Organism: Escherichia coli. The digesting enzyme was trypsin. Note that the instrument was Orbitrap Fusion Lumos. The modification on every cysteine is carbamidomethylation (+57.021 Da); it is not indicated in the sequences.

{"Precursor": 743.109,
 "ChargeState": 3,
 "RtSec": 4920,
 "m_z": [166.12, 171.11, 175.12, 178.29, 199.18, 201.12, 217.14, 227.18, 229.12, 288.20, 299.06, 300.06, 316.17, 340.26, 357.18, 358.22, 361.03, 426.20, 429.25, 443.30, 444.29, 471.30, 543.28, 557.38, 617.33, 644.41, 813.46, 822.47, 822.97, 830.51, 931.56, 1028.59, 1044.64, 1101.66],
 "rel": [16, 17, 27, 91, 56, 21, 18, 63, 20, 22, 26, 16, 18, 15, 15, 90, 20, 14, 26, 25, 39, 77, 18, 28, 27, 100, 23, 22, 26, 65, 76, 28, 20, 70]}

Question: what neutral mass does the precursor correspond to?
The value is 2226.305 Da, the product of (m/z − 1.00728) and 3.

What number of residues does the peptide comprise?
It contains 22 residues.

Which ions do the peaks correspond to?
175.12,y1
288.20,y2
444.29,y4
557.38,y5
644.41,y6
830.51,y8
931.56,y9
1044.64,y10
1101.66,y11
822.47,y17++
227.18,b2
358.22,b3
471.30,b4
813.46,y17-H2O++
199.18,a2
443.30,a4
171.11,internal GL
201.12,internal SL
357.18,internal PTGT
543.28,internal PTGTSV
822.97,y17++ isotope

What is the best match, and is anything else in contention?
IIMLIPTGTSVGLTSVSLGVIR (confidence 0.99)